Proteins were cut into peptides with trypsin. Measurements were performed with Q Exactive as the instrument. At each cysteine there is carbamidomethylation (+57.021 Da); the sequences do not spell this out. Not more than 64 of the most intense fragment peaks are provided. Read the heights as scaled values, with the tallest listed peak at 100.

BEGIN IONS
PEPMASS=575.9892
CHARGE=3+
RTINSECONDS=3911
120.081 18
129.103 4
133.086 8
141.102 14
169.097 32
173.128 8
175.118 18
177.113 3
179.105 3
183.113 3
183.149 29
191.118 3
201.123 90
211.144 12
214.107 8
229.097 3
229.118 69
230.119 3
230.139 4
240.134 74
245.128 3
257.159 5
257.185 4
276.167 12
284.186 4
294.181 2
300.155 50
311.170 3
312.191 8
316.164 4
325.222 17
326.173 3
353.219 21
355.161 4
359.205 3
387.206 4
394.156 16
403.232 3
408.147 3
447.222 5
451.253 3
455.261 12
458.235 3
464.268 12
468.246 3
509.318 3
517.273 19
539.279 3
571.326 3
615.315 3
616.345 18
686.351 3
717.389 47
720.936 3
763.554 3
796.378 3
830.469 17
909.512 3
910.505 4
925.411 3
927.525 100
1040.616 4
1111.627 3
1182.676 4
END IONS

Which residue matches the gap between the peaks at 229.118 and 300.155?
That is a gap of 71.037, so it matches alanine (A) (residue mass 71.037).

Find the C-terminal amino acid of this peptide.
The residue is arginine (R).

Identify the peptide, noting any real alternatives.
{"DLAFPAALPLTVNVER": "99%"}

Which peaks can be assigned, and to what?
120.08 immonium F, 141.10 internal PA-CO, 169.10 internal PA, 175.12 y1, 183.15 internal LP-CO, 201.12 a2, 211.14 internal LP, 229.12 b2, 240.13 internal PAA, 245.13 internal FP, 294.18 internal PLT-H2O, 300.16 b3, 312.19 internal PLT, 316.16 internal AFP, 353.22 internal PAAL, 403.23 y3, 447.22 b4, 455.26 y8-H2O^2, 464.27 y8^2, 517.27 y4, 615.32 b6, 616.35 y5, 686.35 b7, 717.39 y6, 830.47 y7, 909.51 y8-H2O, 910.51 y8-NH3, 927.53 y8, 1040.62 y9, 1111.63 y10, 1182.68 y11

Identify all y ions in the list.
y1, y3, y4, y5, y6, y7, y8, y9, y10 and y11.